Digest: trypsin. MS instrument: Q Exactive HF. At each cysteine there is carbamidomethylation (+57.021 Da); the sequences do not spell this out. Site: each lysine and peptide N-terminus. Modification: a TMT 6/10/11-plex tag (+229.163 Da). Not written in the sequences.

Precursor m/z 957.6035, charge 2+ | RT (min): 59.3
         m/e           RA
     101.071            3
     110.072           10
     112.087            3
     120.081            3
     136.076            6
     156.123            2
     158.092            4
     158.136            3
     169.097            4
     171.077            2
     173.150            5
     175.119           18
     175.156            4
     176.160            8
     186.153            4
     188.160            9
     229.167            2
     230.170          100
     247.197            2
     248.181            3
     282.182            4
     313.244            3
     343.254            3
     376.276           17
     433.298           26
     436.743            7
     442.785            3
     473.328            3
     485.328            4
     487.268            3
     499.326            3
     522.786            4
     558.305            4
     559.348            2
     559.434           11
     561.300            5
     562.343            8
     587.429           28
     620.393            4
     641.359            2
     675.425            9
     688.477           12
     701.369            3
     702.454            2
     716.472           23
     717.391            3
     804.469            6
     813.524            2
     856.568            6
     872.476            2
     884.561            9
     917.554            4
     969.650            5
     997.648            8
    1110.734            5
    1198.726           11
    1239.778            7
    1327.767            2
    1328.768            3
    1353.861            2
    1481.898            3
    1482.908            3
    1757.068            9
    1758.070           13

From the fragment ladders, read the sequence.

With m/z 957.6035 and charge 2+, the precursor has a neutral mass of 1913.192 Da.

y series (read from the C-terminus; start 19.018, water plus a proton):
y1 376.276: +357.258 = K(+229.16)
y2 433.298: +57.022 = G
y3 562.343: +129.045 = E
y4 675.425: +113.082 = L/I
y5 804.469: +129.044 = E
y6 917.554: +113.085 = L/I
y? 1198.726: +281.172 = residues not identified by this step
y? 1327.767: +129.041 = E
Step from the final y ion to the whole peptide (MH+): 586.43 = K(+229.16) with the terminal +229.16

The b ions, taken from the N-terminus, build up from a proton (1.007):
b1 587.429: +586.422 = K(+229.16) with the terminal +229.16
b2 716.472: +129.043 = E
b3 813.524: +97.052 = P
b4 884.561: +71.037 = A
b5 997.648: +113.087 = L/I
b6 1110.734: +113.086 = L/I
b7 1239.778: +129.044 = E
b9 1481.898: +242.120 = possibly E + L/I, or N + Q (order not shown)
Last b ion to MH+ minus water: 414.29 = possibly G + K(+229.16) (order not shown)

Assigned peptide KEPALLELEGK, theoretical mass 1913.181 Da. Caveat: nothing in these steps tells L from I.

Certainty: secure, 99%
Assigned peaks: 376.276 (y1), 433.298 (y2), 562.343 (y3), 675.425 (y4), 804.469 (y5), 917.554 (y6), 1198.726 (y9), 1327.767 (y10), 587.429 (b1), 716.472 (b2), 813.524 (b3), 884.561 (b4), 997.648 (b5), 499.326 (b5++), 1110.734 (b6), 1239.778 (b7), 620.393 (b7++), 1481.898 (b9), 559.434 (a1), 688.477 (a2), 856.568 (a4), 969.650 (a5), 169.097 (int(PA)), 282.182 (int(PAL)), 230.170 (cleaved tag), 1328.768 (y10 M+1), 1482.908 (b9 M+1)